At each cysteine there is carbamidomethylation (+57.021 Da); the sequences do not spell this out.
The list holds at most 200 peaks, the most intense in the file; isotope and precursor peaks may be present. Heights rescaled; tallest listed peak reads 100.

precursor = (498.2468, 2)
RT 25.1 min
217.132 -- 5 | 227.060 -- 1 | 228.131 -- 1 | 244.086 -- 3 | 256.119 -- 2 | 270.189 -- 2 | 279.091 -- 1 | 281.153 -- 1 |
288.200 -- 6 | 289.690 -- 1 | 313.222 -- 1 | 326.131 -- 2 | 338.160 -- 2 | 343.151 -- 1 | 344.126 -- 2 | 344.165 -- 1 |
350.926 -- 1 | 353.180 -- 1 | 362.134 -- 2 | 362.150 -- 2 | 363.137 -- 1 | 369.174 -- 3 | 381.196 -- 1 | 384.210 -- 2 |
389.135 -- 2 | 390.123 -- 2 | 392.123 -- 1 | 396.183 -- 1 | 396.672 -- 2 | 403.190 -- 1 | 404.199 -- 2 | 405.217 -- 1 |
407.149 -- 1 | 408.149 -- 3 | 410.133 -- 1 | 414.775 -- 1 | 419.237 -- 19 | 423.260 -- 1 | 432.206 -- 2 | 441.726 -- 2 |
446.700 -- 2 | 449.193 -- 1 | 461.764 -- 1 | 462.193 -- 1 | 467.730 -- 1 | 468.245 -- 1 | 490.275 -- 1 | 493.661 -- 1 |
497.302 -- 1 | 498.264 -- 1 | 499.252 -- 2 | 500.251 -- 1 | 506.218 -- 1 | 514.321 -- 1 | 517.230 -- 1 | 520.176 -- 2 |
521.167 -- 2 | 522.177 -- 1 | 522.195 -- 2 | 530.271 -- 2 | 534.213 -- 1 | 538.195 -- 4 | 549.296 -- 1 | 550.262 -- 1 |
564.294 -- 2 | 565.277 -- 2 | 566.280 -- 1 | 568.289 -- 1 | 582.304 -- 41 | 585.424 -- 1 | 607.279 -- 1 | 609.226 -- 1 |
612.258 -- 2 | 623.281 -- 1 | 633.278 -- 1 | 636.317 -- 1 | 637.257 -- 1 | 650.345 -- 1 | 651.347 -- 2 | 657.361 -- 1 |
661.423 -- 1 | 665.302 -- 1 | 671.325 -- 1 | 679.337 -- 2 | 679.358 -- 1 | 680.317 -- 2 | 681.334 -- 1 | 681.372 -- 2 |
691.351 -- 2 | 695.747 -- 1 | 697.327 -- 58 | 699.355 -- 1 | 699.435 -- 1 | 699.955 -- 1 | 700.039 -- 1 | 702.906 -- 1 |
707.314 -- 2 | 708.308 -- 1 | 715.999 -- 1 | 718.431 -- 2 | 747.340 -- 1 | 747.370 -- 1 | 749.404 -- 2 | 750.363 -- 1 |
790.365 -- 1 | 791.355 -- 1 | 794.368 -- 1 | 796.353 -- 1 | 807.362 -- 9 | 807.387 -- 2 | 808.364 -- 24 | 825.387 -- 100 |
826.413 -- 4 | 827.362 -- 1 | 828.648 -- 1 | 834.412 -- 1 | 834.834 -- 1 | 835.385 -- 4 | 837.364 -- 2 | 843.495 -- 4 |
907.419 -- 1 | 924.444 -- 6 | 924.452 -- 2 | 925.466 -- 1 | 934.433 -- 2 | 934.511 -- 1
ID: AVQDYMIR - 0.50 or AVQDYMLR - 0.50
Leucine and isoleucine cannot be told apart here.
Precursor neutral mass: 994.479 Da
Peak annotations, assuming the first:
- y2+, 288.200
- y3+, 419.237
- y4+, 582.304
- y5+, 697.327
- y6+, 825.387
- y7+, 924.452
- y2-H2O+, 270.189
- y4-H2O+, 564.294
- y4-NH3+, 565.277
- y6-H2O+, 807.387
- y6-NH3+, 808.364
- y7-NH3+, 907.419
- b3-H2O+, 281.153
- b4-H2O+, 396.183
- internal VQ, 228.131
- internal QDY, 407.149
- internal DYM, 410.133
- internal VQDY, 506.218
- internal QDYM, 538.195
- y4-NH3+ iso1, 566.280

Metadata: Cleaved with trypsin.